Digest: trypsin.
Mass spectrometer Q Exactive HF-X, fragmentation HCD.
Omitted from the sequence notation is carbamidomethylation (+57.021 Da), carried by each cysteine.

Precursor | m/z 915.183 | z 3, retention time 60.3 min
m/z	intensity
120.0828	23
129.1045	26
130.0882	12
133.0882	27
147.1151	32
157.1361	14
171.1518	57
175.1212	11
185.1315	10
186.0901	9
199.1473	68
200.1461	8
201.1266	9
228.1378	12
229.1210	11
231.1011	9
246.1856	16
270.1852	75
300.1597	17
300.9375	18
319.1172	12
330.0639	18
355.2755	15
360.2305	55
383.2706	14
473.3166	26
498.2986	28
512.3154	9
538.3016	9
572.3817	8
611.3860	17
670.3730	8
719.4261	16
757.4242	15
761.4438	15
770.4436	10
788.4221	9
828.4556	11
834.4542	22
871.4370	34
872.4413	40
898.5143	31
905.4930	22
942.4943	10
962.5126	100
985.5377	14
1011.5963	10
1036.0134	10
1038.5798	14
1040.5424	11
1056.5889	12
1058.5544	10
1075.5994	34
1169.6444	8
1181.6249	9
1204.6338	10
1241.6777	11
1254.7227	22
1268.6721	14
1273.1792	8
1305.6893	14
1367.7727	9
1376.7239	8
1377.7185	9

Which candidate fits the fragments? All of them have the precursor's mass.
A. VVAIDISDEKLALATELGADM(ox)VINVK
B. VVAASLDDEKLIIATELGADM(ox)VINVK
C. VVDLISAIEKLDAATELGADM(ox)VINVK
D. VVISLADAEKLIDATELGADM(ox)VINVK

Best fit: A
The b and y ion matches total 22 for A, 19 for B, 18 for C and 18 for D.

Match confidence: 99%
Peak labels: y9 (962.5126), b3 (270.1852), b2 (199.1473), a2 (171.1518), y3 (360.2305), y10 (1075.5994), y1 (147.1151), y9-CH4SO (898.5143), b5 (498.2986), y1-H2O (129.1045), y4 (473.3166), y7 (834.4542), y8 (905.4930), b12 (1254.7227), b6 (611.3860), int AID (300.1597), y6 (719.4261), y2 (246.1856), a4 (355.2755), b15-H2O++ (761.4438), b4 (383.2706), y12 (1305.6893), int AI-CO (157.1361), int IN (228.1378), y1-NH3 (130.0882), y16-H2O++ (828.4556), int ID (229.1210), b15++ (770.4436), y10-CH4SO (1011.5963), b9 (942.4943), y11 (1204.6338), y10-NH3 (1058.5544), int AI (185.1315), int IS (201.1266), int TE (231.1011), y13 isotope (1377.7185), y10++ (538.3016), y5 (572.3817), y24++ (1273.1792), y13 (1376.7239)